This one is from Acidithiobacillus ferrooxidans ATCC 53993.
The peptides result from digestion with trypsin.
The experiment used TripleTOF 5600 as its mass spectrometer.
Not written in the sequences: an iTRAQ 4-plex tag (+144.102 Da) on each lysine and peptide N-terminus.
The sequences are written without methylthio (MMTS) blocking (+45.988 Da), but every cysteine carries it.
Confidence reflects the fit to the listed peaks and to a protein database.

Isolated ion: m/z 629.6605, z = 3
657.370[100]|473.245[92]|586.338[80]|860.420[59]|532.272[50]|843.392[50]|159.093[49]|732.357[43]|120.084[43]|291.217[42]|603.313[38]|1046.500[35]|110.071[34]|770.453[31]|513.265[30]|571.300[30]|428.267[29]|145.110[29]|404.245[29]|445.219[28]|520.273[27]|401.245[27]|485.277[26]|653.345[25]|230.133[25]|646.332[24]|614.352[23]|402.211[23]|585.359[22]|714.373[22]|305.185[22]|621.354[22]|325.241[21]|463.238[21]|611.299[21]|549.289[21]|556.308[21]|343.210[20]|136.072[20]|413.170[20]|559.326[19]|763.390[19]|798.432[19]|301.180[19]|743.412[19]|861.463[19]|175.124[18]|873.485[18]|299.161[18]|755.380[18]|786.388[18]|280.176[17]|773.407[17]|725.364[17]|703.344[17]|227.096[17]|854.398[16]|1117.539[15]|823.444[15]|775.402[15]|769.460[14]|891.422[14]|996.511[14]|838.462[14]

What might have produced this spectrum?
GAAELALAWQEAQTAGR
ID confidence: secure, 98%

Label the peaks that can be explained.
tag ion (145.110); Imm-W (159.093); b4 (473.245); b5 (586.338); y6 (603.313); b6 (657.370); y7 (732.357); y14-H2O(2+) (763.390); b7 (770.453); y8-NH3 (843.392); y8 (860.420); y9 (1046.500); y10 (1117.539)

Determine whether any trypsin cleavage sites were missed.
No site was missed.

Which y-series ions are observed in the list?
y6, y7, y8, y9 and y10.